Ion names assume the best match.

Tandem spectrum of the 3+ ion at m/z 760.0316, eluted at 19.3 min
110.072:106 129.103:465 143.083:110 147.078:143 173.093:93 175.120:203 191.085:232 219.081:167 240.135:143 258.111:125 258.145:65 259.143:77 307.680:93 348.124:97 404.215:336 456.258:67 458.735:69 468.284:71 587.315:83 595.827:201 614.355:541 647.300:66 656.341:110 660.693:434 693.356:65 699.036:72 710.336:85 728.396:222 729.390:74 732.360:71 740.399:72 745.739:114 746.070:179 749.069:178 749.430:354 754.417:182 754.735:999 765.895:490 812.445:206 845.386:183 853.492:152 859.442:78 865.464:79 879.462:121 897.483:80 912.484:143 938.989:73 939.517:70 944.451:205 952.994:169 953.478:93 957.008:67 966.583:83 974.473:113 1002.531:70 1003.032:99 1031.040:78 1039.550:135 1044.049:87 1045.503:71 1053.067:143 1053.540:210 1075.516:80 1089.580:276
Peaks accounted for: 147.078 = y1 +Q | 404.215 = y3 +KE | 614.355 = y5 +PI | 307.680 = y5^2 | 728.396 = y6 +N | 859.442 = y7 +M | 974.473 = y8 +D | 1075.516 = y9 +T | 219.081 = b2 +SM | 348.124 = b3 +E | 845.386 = b8 | 944.451 = b9 +V | 1045.503 = b10 +T | 710.336 = b14^2 | 258.111 = y2-H2O | 191.085 = a2 | 240.135 = int VTG-H2O | 258.145 = int VTG | 468.284 = int PIKE
Proposed sequence: SMEKPGTNVTGTTDMNPIKEQ
Assignment confidence: near certain, 99%
Mods: none
Calculated mass: 2277.0617 Da
Precursor error: +4.9 ppm
Intensity explained: 29%
Protein match: Putative ABC transport system substrate-binding protein (SAMN02745219_02680, A0A1M6JRJ3)
Position in protein: 136-156
Neutral mass: 2277.073 Da

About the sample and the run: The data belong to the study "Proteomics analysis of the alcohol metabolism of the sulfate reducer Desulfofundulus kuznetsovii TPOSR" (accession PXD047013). This one is from Desulfofundulus sp. TPOSR. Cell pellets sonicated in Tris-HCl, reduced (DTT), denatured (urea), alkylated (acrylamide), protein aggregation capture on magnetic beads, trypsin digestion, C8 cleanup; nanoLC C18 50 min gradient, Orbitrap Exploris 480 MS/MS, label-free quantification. Sample conditions: strain: TPOSR (DSM 110707); genome: GCF_011393055.1; material: cells; time: mid-exponential phase. Cleavage enzyme: trypsin. The measurements used Orbitrap Exploris 480 as the mass spectrometer and HCD for fragmentation.